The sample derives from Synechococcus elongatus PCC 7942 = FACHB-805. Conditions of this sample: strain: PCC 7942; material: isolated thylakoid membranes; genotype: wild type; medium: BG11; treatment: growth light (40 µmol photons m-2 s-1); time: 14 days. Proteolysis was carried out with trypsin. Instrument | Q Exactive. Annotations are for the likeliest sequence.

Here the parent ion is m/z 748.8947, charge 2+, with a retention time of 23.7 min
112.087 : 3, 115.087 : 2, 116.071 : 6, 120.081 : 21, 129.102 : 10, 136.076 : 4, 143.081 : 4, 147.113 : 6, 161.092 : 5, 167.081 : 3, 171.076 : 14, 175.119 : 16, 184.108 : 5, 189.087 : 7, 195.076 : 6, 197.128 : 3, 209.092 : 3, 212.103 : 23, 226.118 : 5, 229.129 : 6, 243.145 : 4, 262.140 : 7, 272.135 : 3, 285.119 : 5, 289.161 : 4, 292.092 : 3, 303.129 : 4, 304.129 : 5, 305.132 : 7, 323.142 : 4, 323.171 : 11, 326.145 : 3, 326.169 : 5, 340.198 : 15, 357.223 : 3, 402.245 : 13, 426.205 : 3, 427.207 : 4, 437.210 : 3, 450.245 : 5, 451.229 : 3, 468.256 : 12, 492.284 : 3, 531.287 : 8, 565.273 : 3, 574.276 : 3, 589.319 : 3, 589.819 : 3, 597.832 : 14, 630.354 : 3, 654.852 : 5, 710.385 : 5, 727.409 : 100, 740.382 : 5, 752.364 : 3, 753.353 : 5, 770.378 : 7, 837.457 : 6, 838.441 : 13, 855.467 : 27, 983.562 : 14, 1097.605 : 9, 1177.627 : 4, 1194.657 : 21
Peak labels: 112.09 [imm R-NH3]; 161.09 [a2+]; 171.08 [b2-H2O+]; 175.12 [y1+]; 184.11 [NP-CO internal]; 189.09 [b2+]; 197.13 [PV internal]; 212.10 [NP internal]; 226.12 [QP internal]; 243.15 [NK internal]; 272.14 [y2-NH3+]; 285.12 [b3-H2O+]; 289.16 [y2+]; 303.13 [b3+]; 326.15 [NPN internal]; 326.17 [PVE internal]; 340.20 [PNK internal]; 402.25 [y3+]; 468.26 [PNKQ internal]; 492.28 [y8++]; 531.29 [y4+]; 589.32 [y10-NH3++]; 589.82 [y10-NH3++ 13C]; 597.83 [y10++]; 630.35 [y5+]; 654.85 [y11++]; 710.39 [y6-NH3+]; 727.41 [y6+]; 740.38 [parent-NH3++]; 752.36 [b7-H2O+]; 753.35 [b7-NH3+]; 770.38 [b7+]; 837.46 [y7-H2O+]; 838.44 [y7-NH3+]; 855.47 [y7+]; 983.56 [y8+]; 1097.61 [y9+]; 1177.63 [y10-NH3+]; 1194.66 [y10+]
Best candidate: STNPNKQPVELNR 99%
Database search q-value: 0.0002